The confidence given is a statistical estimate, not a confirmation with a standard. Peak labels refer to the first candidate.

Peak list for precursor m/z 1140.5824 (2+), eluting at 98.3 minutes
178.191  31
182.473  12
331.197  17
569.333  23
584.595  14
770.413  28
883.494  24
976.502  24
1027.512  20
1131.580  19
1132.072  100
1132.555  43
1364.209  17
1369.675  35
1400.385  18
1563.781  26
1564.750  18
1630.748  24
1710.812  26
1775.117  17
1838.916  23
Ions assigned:
| m/z | ion |
|---|---|
| 569.33 | y5 |
| 770.41 | y7 |
| 883.49 | y8 |
| 976.50 | y18(2+) |
| 1131.58 | precursor-H2O(2+) |
| 1132.07 | precursor-NH3(2+) |
| 1369.68 | y12 |
| 1563.78 | y14 |
| 1710.81 | y15 |
| 1838.92 | y17 |
Candidate peptides:
* QVTLGAFGHEEEVISNPLSPR	90%
Mods: none
Molecular formula: C100H158N28O33
Error: -1.9 ppm
Explained intensity: 59%
Cleavages seen: 8 of 20
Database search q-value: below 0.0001
Protein: Phosphorylase b kinase regulatory subunit beta (PHKB, Q93100)
Protein positions: 809-829
Stretches of unproven order: Q1-T3, G5-A6, G8-H9, E10-V13, S15-N16, P17-R21

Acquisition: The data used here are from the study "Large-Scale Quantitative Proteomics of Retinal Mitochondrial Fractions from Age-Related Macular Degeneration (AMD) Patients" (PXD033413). Derived from Homo sapiens. Sample details: material: retinal pigment epithelium, organelle-enriched fraction; clinical group: no AMD (Minnesota Grading System stage 1). The protein sample was treated with trypsin for digestion. Acquisition instrument: Orbitrap Fusion Lumos.